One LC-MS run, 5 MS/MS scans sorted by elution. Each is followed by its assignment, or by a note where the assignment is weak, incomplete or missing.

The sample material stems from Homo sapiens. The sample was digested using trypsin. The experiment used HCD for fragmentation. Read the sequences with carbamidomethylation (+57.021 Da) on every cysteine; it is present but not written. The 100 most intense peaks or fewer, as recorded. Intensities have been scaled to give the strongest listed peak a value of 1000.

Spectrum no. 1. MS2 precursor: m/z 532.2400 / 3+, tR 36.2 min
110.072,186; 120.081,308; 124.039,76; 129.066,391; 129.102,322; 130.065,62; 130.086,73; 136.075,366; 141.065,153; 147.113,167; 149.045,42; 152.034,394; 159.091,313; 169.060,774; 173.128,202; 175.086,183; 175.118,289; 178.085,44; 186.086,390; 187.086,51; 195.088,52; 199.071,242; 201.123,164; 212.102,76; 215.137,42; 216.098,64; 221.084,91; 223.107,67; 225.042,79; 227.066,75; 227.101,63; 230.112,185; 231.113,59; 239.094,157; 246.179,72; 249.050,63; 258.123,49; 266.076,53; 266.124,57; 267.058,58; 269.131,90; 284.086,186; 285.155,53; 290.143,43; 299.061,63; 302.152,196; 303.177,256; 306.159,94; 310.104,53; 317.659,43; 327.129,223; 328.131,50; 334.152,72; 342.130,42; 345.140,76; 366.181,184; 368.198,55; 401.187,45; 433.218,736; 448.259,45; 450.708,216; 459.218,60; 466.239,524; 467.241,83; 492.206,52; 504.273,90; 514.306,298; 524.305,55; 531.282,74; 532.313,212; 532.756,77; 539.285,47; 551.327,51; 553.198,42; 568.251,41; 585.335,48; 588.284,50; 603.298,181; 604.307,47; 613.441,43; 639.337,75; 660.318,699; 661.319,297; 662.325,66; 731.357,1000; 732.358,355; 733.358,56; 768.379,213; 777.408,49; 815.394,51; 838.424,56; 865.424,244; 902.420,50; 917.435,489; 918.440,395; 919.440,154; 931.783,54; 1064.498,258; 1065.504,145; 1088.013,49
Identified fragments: {"175.118": "y1", "303.177": "y3", "466.239": "y4", "603.298": "y5", "302.152": "y5^2", "660.318": "y6", "731.357": "y7", "366.181": "y7^2", "917.435": "y8", "459.218": "y8^2", "1064.498": "y9", "186.086": "b2", "450.708": "y8-NH3^2", "169.060": "b2-NH3", "284.086": "b3-NH3", "129.066": "internal AG", "195.088": "internal GH", "212.102": "internal TQ-H2O", "230.112": "internal TQ", "258.123": "internal WA", "266.124": "internal AGH", "306.159": "internal FW-CO", "327.129": "internal QDT-H2O", "334.152": "internal FW", "345.140": "internal QDT", "492.206": "internal DTQF", "110.072": "imm. H", "120.081": "imm. F", "136.075": "imm. Y", "159.091": "imm. W", "231.113": "internal TQ M+1", "328.131": "internal QDT-H2O M+1", "467.241": "y4 M+1", "661.319": "y6 M+1", "662.325": "y6 M+2", "732.358": "y7 M+1", "733.358": "y7 M+2", "918.440": "y8 M+1", "919.440": "y8 M+2", "1065.504": "y9 M+1"}
Plausible peptides:
1. GQDTQFWAGHYGAR selected as M+1 (toss-up)
2. GQDTQ(deam)FWAGHYGAR (long shot)

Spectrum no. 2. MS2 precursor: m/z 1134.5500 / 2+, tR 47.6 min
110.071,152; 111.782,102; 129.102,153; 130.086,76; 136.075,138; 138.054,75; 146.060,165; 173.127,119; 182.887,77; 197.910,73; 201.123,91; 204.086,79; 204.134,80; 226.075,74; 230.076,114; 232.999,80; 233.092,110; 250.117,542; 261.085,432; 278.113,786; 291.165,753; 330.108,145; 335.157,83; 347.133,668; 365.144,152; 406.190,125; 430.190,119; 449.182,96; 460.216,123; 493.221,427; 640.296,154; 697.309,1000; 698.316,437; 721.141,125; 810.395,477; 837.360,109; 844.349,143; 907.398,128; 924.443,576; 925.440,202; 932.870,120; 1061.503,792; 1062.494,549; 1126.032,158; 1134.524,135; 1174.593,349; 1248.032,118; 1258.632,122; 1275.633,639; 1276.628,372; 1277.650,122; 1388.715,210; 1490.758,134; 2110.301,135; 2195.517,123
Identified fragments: {"204.134": "y2", "291.165": "y3", "406.190": "y4", "493.221": "y5", "640.296": "y6", "697.309": "y7", "810.395": "y8", "924.443": "y9", "1061.503": "y10", "1174.593": "y11", "1275.633": "y12", "1388.715": "y13", "278.113": "b2", "365.144": "b3", "129.102": "y1-H2O", "130.086": "y1-NH3", "907.398": "y9-NH3", "261.085": "b2-NH3", "347.133": "b3-H2O", "460.216": "b4-H2O", "250.117": "a2", "173.127": "internal SL-CO", "201.123": "internal SL", "230.076": "internal ND", "430.190": "internal SLND", "110.071": "imm. H", "136.075": "imm. Y", "698.316": "y7 M+1", "925.440": "y9 M+1", "1276.628": "y12 M+1"}
Plausible peptides:
1. NYSLNDATITLHNIGFSDSGK selected as M+1 (very likely)

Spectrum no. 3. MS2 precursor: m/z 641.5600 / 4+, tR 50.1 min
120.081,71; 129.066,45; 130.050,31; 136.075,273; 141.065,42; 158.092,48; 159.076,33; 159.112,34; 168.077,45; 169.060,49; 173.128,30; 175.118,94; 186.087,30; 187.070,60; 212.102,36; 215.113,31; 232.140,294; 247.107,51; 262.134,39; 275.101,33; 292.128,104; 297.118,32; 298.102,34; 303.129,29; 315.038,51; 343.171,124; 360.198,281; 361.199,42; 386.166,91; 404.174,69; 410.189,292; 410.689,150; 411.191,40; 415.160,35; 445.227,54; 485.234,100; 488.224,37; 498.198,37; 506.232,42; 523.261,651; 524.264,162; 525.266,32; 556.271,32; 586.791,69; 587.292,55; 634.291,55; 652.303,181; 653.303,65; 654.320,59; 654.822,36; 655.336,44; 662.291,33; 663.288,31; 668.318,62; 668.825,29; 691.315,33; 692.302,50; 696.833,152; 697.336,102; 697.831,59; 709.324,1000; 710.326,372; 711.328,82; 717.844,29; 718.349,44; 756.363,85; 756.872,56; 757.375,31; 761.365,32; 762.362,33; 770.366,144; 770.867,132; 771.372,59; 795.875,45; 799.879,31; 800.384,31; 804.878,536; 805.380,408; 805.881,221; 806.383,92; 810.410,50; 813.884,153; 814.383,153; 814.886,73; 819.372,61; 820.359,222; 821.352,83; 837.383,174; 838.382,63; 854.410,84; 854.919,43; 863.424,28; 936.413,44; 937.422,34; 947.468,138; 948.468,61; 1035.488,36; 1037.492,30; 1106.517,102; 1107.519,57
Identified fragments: {"175.118": "y1", "232.140": "y2", "360.198": "y3", "523.261": "y4", "262.134": "y4^2", "652.303": "y5", "709.324": "y6", "837.383": "y7", "303.129": "b3", "404.174": "b4", "810.410": "b8", "947.468": "b9", "586.791": "b11^2", "668.318": "b12^2", "696.833": "b13^2", "770.366": "b14^2", "813.884": "b15^2", "863.424": "b16^2", "158.092": "y1-NH3", "215.113": "y2-NH3", "343.171": "y3-NH3", "506.232": "y4-NH3", "634.291": "y5-H2O", "691.315": "y6-H2O", "692.302": "y6-NH3", "819.372": "y7-H2O", "820.359": "y7-NH3", "410.189": "y7-H2O^2", "386.166": "b4-H2O", "485.234": "b5-H2O", "556.271": "b6-H2O", "655.336": "b7-H2O", "761.365": "b14-H2O^2", "804.878": "b15-H2O^2", "854.410": "b16-H2O^2", "159.076": "internal GE-CO", "169.060": "internal GE-H2O", "186.087": "internal QG", "187.070": "internal GE", "292.128": "internal QY", "445.227": "internal AVHH", "120.081": "imm. F", "136.075": "imm. Y", "361.199": "y3 M+1", "410.689": "y7-H2O^2 M+1", "411.191": "y7-H2O^2 M+2", "524.264": "y4 M+1", "525.266": "y4 M+2", "587.292": "b11^2 M+1", "653.303": "y5 M+1", "668.825": "b12^2 M+1", "697.336": "b13^2 M+1", "710.326": "y6 M+1", "711.328": "y6 M+2", "770.867": "b14^2 M+1", "771.372": "b14^2 M+2", "805.380": "b15-H2O^2 M+1", "805.881": "b15-H2O^2 M+2", "806.383": "b15-H2O^2 M+3", "814.383": "b15^2 M+1", "814.886": "b15^2 M+2", "838.382": "y7 M+1", "854.919": "b16-H2O^2 M+1", "948.468": "b9 M+1"}
Plausible peptides:
1. SSQTVAVHHPQYGFSVQGEYQGR selected as M+1 (very likely)

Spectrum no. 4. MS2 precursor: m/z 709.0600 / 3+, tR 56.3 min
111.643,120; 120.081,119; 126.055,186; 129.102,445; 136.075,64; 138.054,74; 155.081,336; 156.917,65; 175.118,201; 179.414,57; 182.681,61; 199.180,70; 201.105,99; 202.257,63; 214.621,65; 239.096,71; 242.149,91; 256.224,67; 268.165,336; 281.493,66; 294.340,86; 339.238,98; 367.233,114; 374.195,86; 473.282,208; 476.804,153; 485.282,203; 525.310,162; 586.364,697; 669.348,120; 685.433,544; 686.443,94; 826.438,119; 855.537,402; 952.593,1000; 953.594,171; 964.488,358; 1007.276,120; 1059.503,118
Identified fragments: {"175.118": "y1", "473.282": "y4", "586.364": "y5", "685.433": "y6", "855.537": "y8", "952.593": "y9", "476.804": "y9^2", "155.081": "internal PG", "242.149": "internal LQ", "268.165": "internal PGL", "367.233": "internal PGLV", "686.443": "y6 M+1", "953.594": "y9 M+1"}
Plausible peptides:
1. LALQQ(deam)DLTSMAPGLVIQAVR (long shot)
2. LALQ(deam)QDLTSMAPGLVIQAVR (long shot)
3. LALQQDLTSMAPGLVIQAVR selected as M+1 (long shot)

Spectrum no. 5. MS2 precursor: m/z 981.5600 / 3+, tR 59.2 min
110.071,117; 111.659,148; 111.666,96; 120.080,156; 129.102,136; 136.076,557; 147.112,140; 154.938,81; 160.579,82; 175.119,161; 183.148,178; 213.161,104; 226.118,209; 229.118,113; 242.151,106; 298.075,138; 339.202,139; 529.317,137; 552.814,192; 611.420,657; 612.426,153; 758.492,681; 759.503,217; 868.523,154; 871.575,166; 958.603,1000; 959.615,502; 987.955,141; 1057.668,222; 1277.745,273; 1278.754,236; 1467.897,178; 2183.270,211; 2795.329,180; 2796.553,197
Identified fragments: {"175.119": "y1", "611.420": "y5", "758.492": "y6", "871.575": "y7", "958.603": "y8", "1057.668": "y9", "1277.745": "y11", "226.118": "internal PQ", "339.202": "internal PQL", "120.080": "imm. F", "136.076": "imm. Y", "612.426": "y5 M+1", "959.615": "y8 M+1", "1278.754": "y11 M+1"}
Plausible peptides:
1. VVGRPQPQLQYVDALGYVSLFPLLLR selected as M+1 (very likely)